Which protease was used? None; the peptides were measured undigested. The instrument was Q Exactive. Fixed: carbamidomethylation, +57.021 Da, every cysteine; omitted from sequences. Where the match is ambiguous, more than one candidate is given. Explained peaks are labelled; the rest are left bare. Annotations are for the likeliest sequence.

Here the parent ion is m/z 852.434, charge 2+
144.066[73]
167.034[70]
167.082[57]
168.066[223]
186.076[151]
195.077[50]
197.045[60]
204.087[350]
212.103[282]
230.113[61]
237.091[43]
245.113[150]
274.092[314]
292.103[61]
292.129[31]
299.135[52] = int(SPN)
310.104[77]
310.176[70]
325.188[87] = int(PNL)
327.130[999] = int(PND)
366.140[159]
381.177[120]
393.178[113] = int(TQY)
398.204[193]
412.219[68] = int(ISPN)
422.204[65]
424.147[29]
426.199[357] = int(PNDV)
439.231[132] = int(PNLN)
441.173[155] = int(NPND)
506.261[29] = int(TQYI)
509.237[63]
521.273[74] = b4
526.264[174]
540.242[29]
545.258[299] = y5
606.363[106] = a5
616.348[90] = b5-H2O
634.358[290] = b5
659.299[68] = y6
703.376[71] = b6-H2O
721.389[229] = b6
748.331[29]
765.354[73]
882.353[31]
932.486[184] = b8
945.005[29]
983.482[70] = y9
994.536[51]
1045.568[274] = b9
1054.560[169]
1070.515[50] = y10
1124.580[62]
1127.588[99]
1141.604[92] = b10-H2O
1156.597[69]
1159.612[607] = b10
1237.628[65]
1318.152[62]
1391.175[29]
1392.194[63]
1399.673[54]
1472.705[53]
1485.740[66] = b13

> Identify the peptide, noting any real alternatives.
KTQYISPNLNPNDVT
Probability correct: 99%